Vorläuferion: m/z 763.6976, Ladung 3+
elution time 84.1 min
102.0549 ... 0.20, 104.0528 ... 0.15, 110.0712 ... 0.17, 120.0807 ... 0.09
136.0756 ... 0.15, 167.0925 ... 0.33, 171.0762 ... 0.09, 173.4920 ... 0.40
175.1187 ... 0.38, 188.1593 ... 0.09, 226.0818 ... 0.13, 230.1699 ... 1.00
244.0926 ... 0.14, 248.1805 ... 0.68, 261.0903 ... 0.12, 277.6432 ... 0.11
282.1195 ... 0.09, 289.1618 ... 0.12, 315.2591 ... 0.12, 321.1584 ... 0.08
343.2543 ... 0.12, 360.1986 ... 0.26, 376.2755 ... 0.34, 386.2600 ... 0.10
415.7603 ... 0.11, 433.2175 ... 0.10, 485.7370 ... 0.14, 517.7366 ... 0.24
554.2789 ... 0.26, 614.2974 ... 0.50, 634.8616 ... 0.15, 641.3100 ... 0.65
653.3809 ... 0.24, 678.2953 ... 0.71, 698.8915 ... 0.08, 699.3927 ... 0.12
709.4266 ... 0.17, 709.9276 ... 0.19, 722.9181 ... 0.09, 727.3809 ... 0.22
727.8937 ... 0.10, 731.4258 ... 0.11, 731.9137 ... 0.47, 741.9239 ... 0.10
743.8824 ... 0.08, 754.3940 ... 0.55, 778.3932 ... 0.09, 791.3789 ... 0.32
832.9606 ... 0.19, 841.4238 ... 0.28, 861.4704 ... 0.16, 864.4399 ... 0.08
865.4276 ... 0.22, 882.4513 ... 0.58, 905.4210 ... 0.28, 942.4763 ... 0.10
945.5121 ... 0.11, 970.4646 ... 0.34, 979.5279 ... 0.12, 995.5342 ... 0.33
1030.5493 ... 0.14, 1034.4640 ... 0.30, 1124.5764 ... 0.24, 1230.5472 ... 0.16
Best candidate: (tmt)-M(ox)EGDLNEMEIQLSH(cam)ANR
Confidence in the match: 90%
Other candidates: none in contention
Modifications: a TMT 6/10/11-plex tag on the N-terminus, oxidation on M1 and carbamidomethylation on H14; Backbone bonds with an ion: 13 of 16; Neutral mass: 2288.071 Da; Residues the ladder does not order: M1-D4
Peaks accounted for: 102.0549 -> imm(E); 104.0528 -> imm(M); 110.0712 -> imm(H); 175.1187 -> y1+; 230.1699 -> whole tag; 277.6432 -> y4++; 289.1618 -> y2+; 321.1584 -> y5++; 360.1986 -> y3+; 433.2175 -> y7-NH3++; 554.2789 -> y4+; 614.2974 -> b4-CH4SO+; 641.3100 -> y5+; 678.2953 -> b4+; 727.3809 -> b5-CH4SO+; 754.3940 -> y6+; 791.3789 -> b5+; 841.4238 -> b6-CH4SO+; 864.4399 -> y7-H2O+; 865.4276 -> y7-NH3+; 882.4513 -> y7+; 905.4210 -> b6+; 970.4646 -> b7-CH4SO+; 995.5342 -> y8+; 1034.4640 -> b7+; 1124.5764 -> y9+; 1230.5472 -> b9-CH4SO+

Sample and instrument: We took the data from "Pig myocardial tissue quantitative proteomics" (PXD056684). Species: Sus scrofa domesticus. Sample details: strain: Large White; material: myocardial tissue. The proteins underwent trypsin digestion. Fragment spectra were generated by HCD and measured on Orbitrap Fusion.